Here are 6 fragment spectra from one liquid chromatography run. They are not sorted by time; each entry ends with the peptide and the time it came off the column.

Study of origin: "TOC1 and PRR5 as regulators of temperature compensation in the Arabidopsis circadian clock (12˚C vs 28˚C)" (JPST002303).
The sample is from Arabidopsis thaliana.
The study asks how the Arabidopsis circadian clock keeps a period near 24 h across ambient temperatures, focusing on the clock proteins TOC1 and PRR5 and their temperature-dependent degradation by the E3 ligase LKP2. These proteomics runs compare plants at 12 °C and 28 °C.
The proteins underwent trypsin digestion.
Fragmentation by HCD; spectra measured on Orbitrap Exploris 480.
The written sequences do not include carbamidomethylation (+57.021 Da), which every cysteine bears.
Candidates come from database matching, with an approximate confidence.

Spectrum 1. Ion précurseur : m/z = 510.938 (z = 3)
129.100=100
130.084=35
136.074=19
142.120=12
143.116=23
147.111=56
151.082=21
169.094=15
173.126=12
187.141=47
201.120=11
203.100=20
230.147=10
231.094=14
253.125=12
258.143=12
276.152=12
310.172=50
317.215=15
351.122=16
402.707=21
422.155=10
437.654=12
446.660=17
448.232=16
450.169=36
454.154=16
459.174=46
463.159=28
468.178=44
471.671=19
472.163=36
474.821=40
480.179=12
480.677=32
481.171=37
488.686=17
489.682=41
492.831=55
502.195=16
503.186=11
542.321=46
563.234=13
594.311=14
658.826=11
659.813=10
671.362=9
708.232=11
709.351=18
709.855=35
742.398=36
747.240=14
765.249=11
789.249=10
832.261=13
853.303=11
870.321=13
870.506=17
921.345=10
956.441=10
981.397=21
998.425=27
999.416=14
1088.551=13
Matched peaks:
ion	m/z
y1 +K	147.111
y3 +GI	317.215
y5 +PQ	542.321
y6 +E	671.362
y7 +A	742.398
y11^2	594.311
y12^2 +E	658.826
y13^2 +T	709.351
y1-18	129.100
y1-17	130.084
a2	187.141
Sequence: LTETDTKAEPQGIK (99%)
Elution time: 21.8 minutes

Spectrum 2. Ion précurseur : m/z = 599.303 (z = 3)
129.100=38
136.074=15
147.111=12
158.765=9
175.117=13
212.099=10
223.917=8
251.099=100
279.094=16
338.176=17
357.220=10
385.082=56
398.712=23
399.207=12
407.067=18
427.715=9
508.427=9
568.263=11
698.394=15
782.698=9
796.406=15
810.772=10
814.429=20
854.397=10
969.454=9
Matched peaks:
ion	m/z
y1 +R	175.117
y2 +Y	338.176
y4 +TE	568.263
y6^2 +TK	399.207
y7^2 +G	427.715
y8 +D	969.454
b3 +RIS	357.220
b6 +VQN	698.394
imm(Y)	136.074
Sequence: RISVQNEDGTKTEYR (99%)
Elution time: 18.9 minutes

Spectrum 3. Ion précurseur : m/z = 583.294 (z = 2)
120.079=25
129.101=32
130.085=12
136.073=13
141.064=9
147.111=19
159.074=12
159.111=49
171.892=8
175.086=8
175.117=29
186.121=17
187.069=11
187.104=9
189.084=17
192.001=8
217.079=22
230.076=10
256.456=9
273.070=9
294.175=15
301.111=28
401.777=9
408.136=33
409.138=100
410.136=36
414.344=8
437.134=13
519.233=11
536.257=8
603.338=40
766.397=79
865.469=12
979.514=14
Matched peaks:
ion	m/z
y1 +R	175.117
y5	603.338
y6 +Y	766.397
y7 +V	865.469
y8 +N	979.514
b2 +AD	187.069
b3 +N	301.111
a2	159.074
imm(Y)	136.073
Sequence: ADNVYSLIDR (99%)
Elution time: 54.2 minutes

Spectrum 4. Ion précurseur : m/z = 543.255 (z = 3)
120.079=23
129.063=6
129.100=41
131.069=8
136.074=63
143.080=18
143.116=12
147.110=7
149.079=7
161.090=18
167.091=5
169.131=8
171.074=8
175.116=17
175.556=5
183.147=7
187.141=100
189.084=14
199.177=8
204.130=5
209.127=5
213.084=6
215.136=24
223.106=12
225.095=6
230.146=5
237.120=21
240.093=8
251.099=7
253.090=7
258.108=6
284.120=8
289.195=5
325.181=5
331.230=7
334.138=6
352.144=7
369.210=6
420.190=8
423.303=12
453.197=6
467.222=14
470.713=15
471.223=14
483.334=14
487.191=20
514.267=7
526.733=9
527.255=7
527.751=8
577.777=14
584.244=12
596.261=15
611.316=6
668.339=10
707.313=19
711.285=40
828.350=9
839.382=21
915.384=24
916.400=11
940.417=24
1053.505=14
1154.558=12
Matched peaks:
ion	m/z
y1 +R	175.116
y5	514.267
y6 +P	611.316
y7 +G	668.339
y10^2 +HSC	526.733
y11^2 +D	584.244
y13^2 +FV	707.313
b2 +TL	215.136
a2	187.141
imm(F)	120.079
Sequence: TLFVDHSCGPPNGAR (90%)
Elution time: 32.7 minutes

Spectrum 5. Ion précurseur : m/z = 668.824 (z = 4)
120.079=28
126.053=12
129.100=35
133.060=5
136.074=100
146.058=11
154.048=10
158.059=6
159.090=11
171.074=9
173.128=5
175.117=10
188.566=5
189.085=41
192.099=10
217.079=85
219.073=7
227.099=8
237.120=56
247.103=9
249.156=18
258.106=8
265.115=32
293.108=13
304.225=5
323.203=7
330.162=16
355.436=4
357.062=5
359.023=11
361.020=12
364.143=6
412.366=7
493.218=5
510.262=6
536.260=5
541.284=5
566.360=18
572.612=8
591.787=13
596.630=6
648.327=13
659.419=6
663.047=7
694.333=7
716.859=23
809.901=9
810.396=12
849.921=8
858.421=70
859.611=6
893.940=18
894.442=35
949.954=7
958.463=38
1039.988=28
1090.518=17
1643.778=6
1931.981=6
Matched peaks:
ion	m/z
y1 +R	175.117
y8^2	510.262
y9^2 +Y	591.787
y10^2 +I	648.327
y11^2 +H	716.859
y12^2 +W	809.901
y13^2 +P	858.421
y13^3	572.612
y14^2 +A	893.940
y15^2 +E	958.463
y16^2 +Y	1039.988
y17^2 +T	1090.518
b2 +SE	217.079
b3 +I	330.162
b4 +Y	493.218
y13-17^2	849.921
y15-17^2	949.954
a2	189.085
internal-YT-28	237.120
internal-YT-18	247.103
internal-YT	265.115
internal-YE	293.108
internal-YEA	364.143
imm(Y)	136.074
imm(W)	159.090
y12^2 M+1	810.396
y14^2 M+1	894.442
Sequence: SEIYTYEAPWHIYAMNWSVRR (99%)
Elution time: 81.1 minutes

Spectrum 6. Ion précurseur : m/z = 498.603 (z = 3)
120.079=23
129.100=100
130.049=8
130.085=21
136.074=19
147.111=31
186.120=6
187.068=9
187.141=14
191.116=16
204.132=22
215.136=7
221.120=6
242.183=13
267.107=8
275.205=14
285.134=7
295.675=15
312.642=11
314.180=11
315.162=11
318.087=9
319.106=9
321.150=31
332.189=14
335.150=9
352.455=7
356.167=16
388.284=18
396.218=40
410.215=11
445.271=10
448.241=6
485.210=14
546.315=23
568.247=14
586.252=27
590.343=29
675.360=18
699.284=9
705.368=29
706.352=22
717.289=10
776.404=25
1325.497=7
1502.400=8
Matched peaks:
ion	m/z
y1 +K	147.111
y2 +G	204.132
y3 +Q	332.189
y4 +L	445.271
y5 +T	546.315
y6 +E	675.360
b6^2	410.215
y1-18	129.100
y1-17	130.085
y2-18	186.120
y3-18	314.180
y3-17	315.162
imm(Y)	136.074
Sequence: YRKEELETLQGK (99%)
Elution time: 23.6 minutes